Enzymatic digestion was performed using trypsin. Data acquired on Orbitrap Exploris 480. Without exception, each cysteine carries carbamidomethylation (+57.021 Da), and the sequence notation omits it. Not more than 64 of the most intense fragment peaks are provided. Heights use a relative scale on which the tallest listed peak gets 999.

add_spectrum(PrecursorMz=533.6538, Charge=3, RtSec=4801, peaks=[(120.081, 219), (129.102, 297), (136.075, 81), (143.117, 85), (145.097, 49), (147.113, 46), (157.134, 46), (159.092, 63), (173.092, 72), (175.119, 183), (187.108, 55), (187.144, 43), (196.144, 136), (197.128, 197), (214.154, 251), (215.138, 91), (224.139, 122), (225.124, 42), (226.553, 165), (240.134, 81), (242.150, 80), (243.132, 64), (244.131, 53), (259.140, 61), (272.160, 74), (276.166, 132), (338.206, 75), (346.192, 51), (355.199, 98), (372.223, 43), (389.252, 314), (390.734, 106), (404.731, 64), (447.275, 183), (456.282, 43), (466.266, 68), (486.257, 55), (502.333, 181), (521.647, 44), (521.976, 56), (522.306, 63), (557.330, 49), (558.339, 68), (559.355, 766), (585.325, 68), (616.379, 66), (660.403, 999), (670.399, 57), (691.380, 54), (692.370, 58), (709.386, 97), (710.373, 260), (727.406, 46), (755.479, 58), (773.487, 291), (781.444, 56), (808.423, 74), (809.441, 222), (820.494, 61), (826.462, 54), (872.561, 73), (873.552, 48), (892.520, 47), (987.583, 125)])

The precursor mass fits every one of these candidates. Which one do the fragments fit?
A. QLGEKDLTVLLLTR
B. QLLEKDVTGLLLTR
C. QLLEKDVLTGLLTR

Option C, QLLEKDVLTGLLTR. b and y ion matches: 5 for A, 11 for B and 13 for C.

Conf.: 99%
Peak labels: 175.119 [y1]; 187.144 [int. LT-CO]; 197.128 [int. LT-H2O]; 214.154 [a2]; 215.138 [int. LT]; 224.139 [b2-H2O]; 225.124 [b2-NH3]; 242.150 [b2]; 243.132 [int. LE]; 244.131 [int. KD]; 259.140 [y2-NH3]; 272.160 [int. LTG]; 276.166 [y2]; 338.206 [b3-NH3]; 355.199 [b6-H2O^2+]; 372.223 [y3-NH3]; 389.252 [y3]; 404.731 [b7-H2O^2+]; 456.282 [int. KDVL]; 466.266 [b4-H2O]; 486.257 [int. LEKD]; 502.333 [y4]; 558.339 [y10^2+]; 559.355 [y5]; 660.403 [y6]; 670.399 [y12-H2O^2+]; 709.386 [b6-H2O]; 710.373 [b6-NH3]; 727.406 [b6]; 755.479 [y7-H2O]; 773.487 [y7]; 809.441 [b7-NH3]; 826.462 [b7]; 872.561 [y8]; 987.583 [y9]